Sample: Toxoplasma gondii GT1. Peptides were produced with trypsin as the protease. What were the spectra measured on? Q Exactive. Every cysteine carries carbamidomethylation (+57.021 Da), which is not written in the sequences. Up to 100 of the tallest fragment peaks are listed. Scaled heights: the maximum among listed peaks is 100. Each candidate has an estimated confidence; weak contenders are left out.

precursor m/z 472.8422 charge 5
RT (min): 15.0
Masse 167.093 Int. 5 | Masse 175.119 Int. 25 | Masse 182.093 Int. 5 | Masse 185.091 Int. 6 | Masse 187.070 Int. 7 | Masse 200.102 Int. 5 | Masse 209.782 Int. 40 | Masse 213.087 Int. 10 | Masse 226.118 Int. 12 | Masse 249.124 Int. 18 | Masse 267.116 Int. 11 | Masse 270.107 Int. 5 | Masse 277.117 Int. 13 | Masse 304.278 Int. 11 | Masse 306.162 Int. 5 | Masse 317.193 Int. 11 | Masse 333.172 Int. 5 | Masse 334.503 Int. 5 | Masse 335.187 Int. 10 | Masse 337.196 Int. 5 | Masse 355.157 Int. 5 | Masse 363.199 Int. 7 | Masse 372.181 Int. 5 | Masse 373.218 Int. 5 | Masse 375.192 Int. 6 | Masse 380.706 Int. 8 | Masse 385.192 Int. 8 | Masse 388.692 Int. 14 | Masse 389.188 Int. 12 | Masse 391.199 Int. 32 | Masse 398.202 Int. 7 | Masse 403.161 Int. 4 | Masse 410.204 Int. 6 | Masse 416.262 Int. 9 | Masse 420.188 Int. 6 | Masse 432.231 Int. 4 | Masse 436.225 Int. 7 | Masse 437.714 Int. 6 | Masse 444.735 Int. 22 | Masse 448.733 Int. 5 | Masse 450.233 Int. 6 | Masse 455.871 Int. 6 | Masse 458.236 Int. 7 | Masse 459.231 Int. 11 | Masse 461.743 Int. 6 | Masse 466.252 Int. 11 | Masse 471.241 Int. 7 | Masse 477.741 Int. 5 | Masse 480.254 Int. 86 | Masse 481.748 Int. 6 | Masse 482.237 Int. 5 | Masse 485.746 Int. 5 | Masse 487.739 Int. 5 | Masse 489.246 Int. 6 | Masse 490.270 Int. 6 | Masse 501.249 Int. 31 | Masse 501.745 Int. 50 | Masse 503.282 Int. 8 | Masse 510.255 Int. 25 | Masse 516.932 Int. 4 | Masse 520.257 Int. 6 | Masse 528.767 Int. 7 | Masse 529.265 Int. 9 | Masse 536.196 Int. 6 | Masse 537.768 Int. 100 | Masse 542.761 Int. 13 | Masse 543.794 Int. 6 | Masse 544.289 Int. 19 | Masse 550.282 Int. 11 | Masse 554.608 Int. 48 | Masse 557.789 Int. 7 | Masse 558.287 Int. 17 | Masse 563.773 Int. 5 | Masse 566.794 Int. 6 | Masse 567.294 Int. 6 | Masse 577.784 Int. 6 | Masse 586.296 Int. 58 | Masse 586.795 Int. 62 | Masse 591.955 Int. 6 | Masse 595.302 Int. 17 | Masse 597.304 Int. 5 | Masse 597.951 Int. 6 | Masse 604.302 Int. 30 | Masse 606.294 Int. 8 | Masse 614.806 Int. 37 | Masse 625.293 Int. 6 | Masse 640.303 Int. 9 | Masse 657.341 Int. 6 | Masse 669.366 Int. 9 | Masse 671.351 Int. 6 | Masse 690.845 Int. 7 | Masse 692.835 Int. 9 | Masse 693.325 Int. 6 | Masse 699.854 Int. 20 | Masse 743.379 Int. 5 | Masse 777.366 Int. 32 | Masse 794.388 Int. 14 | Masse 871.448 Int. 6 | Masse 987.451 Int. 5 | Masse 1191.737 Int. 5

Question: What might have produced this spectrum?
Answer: QATAERHPAGLGPDAQRPGSTSR (0.99)

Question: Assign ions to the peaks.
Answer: y1 (175.119); y3 (363.199); y4 (450.233); y6 (604.302); y7++ (380.706); y8++ (444.735); y9++ (480.254); y10++ (537.768); y11++ (586.296); y11+++ (391.199); y12++ (614.806); y12+++ (410.204); y13++ (671.351); y14++ (699.854); b2 (200.102); b4 (372.181); b6 (657.341); b7 (794.388); b9++ (481.748); b10++ (510.255); b11++ (566.794); b12++ (595.302); y5-H2O (489.246); y7-NH3 (743.379); y8-NH3 (871.448); y8-NH3++ (436.225); y9-H2O++ (471.241); y10-H2O++ (528.767); y11-NH3++ (577.784); y12-NH3++ (606.294); y14-H2O++ (690.845); b2-H2O (182.093); b4-NH3 (355.157); b6-NH3 (640.303); b7-NH3 (777.366); b7-H2O++ (388.692); b7-NH3++ (389.188); b8-NH3++ (437.714); b10-H2O++ (501.249); b10-NH3++ (501.745); b11-H2O++ (557.789); b11-NH3++ (558.287); b12-NH3++ (586.795); b14-NH3++ (692.835); internal-PD-CO (185.091); internal-DA (187.070); internal-PD (213.087); internal-PAG (226.118); internal-GPD (270.107); internal-TAER (458.236); y10-H2O++ 13C (529.265); b11++ 13C (567.294)

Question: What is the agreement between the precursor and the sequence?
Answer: The m/z should be 472.8421 in theory, so the error is +0.2 ppm.

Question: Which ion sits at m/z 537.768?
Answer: The annotation at m/z 537.768 is y10++, which stands for the last 10 residues (DAQRPGSTSR), charge 2+.

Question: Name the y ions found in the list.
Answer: y1, y3, y4, y6, y7, y8, y9, y10, y11, y12, y13 and y14.